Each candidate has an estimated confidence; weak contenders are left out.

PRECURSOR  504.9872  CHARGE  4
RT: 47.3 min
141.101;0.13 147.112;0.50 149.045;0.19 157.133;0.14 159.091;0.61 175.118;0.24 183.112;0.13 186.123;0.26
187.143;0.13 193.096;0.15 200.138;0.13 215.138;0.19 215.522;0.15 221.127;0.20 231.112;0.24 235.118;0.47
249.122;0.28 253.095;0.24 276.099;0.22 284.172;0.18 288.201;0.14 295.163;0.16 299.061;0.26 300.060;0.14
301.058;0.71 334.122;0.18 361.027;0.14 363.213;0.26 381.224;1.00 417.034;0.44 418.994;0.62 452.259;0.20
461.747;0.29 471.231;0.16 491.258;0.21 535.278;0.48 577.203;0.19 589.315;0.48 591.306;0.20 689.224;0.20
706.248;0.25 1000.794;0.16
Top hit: WM(+15.99)QDEIEFGYIHAPHK
Estimated confidence: moderate
Could also be: WM(+15.99)QDELEFGYIHAPHK, very low
Observed mass: 2015.920 Da
Peak assignments (best match):
147.112: y1
159.091: immonium W
235.118: internal PH
276.099: internal M(+15.99)Q
284.172: y2
295.163: y5^2
334.122: b2
363.213: y3-H2O
381.224: y3
452.259: y4
461.747: y8^2
471.231: internal GYIH
535.278: y9^2
577.203: b4
589.315: y5
689.224: b5-NH3
706.248: b5

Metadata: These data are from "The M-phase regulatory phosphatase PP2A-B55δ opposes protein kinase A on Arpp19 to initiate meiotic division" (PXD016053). The biological source of the sample is Xenopus laevis. The protease used was trypsin. Instrument: Q Exactive Plus.